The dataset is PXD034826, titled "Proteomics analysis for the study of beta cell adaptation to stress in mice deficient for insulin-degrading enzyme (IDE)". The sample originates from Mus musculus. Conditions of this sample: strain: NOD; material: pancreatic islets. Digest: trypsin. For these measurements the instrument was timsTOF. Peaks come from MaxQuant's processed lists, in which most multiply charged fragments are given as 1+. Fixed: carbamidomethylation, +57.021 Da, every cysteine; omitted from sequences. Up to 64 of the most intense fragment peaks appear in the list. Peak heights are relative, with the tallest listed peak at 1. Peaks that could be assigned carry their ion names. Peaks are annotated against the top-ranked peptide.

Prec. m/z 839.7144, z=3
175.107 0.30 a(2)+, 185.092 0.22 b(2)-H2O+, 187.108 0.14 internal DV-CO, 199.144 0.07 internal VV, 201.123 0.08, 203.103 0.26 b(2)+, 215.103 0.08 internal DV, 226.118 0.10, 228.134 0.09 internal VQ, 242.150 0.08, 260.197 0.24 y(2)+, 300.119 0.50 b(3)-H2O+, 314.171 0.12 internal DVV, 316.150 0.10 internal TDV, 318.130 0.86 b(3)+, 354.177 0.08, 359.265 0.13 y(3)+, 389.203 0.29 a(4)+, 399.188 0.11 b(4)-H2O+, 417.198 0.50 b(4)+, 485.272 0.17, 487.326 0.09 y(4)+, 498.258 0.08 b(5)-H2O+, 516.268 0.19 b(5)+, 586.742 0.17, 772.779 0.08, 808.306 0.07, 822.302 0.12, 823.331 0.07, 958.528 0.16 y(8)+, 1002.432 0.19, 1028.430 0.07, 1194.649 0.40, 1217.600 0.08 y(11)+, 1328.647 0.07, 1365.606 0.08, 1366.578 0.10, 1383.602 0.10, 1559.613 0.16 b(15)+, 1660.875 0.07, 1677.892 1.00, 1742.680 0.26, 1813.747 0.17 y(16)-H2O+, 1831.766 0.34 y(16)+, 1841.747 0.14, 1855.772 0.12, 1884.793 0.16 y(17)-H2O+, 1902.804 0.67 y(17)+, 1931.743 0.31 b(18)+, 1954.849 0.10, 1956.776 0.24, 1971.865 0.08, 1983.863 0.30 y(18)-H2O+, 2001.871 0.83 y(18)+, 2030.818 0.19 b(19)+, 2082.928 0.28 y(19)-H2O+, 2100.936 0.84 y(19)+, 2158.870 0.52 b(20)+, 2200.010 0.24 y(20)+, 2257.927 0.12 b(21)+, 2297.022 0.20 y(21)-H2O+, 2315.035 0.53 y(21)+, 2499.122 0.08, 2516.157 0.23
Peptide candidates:
1) TTDVVVAGEFDQGSDEENVQVLK and a calcium ion in place of two protons (+37.947 Da), position not fixed by the fragments 90%
Protein's organism: Mus musculus
Precursor neutral mass: 2516.121 Da